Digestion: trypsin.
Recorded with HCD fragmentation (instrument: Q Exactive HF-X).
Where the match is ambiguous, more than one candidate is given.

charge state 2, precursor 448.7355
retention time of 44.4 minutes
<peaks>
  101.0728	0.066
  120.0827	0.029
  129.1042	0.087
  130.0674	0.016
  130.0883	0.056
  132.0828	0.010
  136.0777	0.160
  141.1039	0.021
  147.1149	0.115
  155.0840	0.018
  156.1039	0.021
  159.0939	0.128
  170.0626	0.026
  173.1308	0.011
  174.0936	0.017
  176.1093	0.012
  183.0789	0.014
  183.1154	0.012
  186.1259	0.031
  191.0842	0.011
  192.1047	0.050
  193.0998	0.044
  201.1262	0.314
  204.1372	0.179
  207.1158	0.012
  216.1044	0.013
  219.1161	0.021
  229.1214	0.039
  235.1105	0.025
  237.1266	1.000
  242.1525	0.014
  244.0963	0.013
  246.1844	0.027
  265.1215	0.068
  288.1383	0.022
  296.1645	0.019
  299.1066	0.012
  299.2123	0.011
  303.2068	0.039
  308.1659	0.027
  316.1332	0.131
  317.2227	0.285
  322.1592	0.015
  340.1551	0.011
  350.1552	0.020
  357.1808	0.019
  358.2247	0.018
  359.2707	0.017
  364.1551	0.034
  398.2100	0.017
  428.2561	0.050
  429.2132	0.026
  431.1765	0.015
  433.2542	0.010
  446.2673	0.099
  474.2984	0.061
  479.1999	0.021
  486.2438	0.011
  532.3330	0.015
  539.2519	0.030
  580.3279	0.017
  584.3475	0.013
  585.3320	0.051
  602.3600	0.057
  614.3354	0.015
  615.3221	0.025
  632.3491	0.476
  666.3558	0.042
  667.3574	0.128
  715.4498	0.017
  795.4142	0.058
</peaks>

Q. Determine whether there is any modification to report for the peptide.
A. Modifications to report: none.

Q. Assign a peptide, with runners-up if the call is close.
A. TYWELGK - almost certain, 99%

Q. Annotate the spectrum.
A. 237.1266 = a2 | 632.3491 = y5 | 317.2227 = y3 | 204.1372 = y2 | 136.0777 = imm(Y) | 316.1332 = internal-WE | 159.0939 = imm(W) | 147.1149 = y1 | 446.2673 = y4 | 129.1042 = y1-H2O | 265.1215 = b2 | 795.4142 = y6 | 130.0883 = y1-NH3 | 428.2561 = y4-H2O | 186.1259 = y2-H2O | 308.1659 = y5-NH3^2+ | 615.3221 = y5-NH3 | 288.1383 = internal-WE-CO | 479.1999 = internal-YWE | 350.1552 = internal-YW | 398.2100 = y6^2+ | 322.1592 = internal-YW-CO | 614.3354 = y5-H2O | 486.2438 = internal-WELG | 299.2123 = y3-H2O

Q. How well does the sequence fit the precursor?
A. We calculate m/z 448.7293, so the error is +13.9 ppm.